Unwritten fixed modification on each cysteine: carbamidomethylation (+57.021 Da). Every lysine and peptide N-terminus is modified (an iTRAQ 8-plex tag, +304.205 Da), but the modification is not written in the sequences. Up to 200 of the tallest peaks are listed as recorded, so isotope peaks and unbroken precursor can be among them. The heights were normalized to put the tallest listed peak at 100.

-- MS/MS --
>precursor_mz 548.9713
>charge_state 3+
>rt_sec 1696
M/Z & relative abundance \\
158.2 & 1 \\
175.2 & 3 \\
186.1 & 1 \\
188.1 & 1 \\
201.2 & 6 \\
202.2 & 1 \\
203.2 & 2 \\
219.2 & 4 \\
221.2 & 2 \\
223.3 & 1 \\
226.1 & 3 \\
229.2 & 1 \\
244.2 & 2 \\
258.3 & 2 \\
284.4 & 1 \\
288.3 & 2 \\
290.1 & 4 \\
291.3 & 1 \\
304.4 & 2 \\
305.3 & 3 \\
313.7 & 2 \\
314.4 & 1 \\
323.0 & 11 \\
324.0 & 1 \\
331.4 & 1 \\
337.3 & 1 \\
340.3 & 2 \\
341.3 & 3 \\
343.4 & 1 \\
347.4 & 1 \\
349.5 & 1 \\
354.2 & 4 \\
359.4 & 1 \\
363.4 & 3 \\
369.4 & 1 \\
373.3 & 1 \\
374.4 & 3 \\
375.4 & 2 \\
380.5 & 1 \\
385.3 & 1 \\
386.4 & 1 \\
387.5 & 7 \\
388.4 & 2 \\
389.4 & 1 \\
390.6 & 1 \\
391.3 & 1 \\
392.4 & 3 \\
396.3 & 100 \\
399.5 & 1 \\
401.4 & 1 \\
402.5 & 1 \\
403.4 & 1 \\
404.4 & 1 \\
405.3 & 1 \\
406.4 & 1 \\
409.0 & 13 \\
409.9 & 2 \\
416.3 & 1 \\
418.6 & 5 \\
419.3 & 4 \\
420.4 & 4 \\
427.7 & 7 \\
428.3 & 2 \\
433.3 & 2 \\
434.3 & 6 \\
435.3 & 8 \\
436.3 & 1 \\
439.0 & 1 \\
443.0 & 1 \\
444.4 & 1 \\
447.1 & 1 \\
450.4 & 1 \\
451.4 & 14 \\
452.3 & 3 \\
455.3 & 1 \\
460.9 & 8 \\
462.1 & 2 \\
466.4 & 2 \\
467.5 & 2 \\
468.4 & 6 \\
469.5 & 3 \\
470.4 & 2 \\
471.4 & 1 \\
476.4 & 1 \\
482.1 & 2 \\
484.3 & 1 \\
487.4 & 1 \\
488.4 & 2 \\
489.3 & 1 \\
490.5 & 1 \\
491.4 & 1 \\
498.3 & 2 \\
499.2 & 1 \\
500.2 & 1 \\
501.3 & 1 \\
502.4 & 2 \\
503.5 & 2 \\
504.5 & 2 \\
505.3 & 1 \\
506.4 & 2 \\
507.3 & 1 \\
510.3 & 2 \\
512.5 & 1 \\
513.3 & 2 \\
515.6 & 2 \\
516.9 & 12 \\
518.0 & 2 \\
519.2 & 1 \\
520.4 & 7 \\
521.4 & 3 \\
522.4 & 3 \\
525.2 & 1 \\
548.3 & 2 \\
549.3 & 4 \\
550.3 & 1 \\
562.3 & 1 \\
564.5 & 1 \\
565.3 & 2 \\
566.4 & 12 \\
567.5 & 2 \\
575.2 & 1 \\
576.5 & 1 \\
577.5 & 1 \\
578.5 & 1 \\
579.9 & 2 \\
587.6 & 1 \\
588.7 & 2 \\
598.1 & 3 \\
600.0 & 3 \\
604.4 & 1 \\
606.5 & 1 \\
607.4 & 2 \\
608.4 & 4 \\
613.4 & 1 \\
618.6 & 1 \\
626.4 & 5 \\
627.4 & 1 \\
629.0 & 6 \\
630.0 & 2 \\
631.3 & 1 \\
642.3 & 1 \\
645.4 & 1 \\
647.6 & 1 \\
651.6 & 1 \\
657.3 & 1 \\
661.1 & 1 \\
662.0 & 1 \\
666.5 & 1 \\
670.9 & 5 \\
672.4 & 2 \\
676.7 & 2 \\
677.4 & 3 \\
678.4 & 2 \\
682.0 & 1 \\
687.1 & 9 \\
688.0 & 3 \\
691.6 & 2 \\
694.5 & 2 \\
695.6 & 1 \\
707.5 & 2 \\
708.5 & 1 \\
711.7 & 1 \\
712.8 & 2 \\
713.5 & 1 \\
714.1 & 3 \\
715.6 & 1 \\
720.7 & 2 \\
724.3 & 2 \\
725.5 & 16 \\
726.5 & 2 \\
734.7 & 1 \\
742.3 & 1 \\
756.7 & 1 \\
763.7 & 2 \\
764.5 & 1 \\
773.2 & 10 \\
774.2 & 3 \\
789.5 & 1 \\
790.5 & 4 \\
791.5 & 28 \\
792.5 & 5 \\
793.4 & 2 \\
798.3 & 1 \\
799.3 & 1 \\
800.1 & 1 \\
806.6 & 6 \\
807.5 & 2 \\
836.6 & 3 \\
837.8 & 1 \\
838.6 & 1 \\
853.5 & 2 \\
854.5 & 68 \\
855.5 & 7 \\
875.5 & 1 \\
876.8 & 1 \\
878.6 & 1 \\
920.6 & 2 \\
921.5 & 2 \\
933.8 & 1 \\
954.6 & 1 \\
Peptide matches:
1) YGTVEPQDK - firm
Modified residues: only the fixed ones; Monoisotopic mass: 1643.8980 Da; Intensity explained: 44%; Backbone bonds with an ion: 7 of 8; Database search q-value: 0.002; Precursor neutral mass: 1643.892 Da; Residues whose order the peaks leave open: G2-T3
Ions assigned:
| m/z | ion |
|---|---|
| 396.3 | y4++ |
| 451.4 | y1+ |
| 452.3 | y1+ isotope |
| 460.9 | y5++ |
| 468.4 | b1+ |
| 469.5 | b1+ isotope |
| 566.4 | y2+ |
| 567.5 | y2+ isotope |
| 608.4 | b3-H2O+ |
| 626.4 | b3+ |
| 627.4 | b3+ isotope |
| 677.4 | y3-NH3+ |
| 678.4 | y3-NH3+ isotope |
| 694.5 | y3+ |
| 695.6 | y3+ isotope |
| 725.5 | b4+ |
| 726.5 | b4+ isotope |
| 791.5 | y4+ |
| 792.5 | y4+ isotope |
| 854.5 | b5+ |
| 855.5 | b5+ isotope |
| 920.6 | y5+ |
| 921.5 | y5+ isotope |

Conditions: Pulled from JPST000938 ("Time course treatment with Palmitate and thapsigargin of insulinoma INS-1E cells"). The sample is from Rattus rattus. The sample: material: INS-1E insulinoma cells; strain: INS-1E. Digestion: trypsin. Instrument and fragmentation method: LTQ Orbitrap Velos, CID. Expect fragment mass errors of up to 0.5 m/z.